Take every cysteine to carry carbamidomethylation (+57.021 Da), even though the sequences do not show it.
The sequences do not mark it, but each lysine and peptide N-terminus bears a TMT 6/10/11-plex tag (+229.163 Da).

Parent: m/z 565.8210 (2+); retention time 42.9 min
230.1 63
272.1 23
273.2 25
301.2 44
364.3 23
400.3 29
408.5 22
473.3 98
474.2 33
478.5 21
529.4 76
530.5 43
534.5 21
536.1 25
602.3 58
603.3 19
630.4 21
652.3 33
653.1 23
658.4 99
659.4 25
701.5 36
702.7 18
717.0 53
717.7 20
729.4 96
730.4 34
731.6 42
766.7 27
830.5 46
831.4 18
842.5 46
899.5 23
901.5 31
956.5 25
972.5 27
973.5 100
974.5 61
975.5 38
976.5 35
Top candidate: AVEEALGGR (0.99)
Mods: only the fixed ones
Formula: C45[13C]4H84N13[15N]O16
Calculated monoisotopic mass: 1129.6294 Da
Share of listed intensity explained: 55%
Cleavages seen: 8 of 8
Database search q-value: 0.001
Organism: Pelagomonas calceolata
Matched peaks: y5 = 473.3, y6 = 602.3, y7 = 731.6, y8 = 830.5, b1 = 301.2, b2 = 400.3, b3 = 529.4, b4 = 658.4, b5 = 729.4, b6 = 842.5, b7 = 899.5, b8 = 956.5, y3-NH3 = 272.1, a1 = 273.2, a4 = 630.4, y5 isotope = 474.2, y6 isotope = 603.3, b4 isotope = 659.4, b5 isotope = 730.4, y8 isotope = 831.4

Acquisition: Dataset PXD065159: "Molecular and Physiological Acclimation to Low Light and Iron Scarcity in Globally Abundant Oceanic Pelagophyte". The sample was prepared from Pelagomonas calceolata. Experimental condition: strain: CCMP1756; material: cells; medium: Aquil synthetic seawater; mixed conditions: iron replete, deplete and resupply at high and low light, day and night, plus pooled reference; fraction: 3. The peptides come from proteins digested with trypsin. Data were collected with CID fragmentation on LTQ Orbitrap Velos. Expect fragment mass errors of up to 0.5 m/z.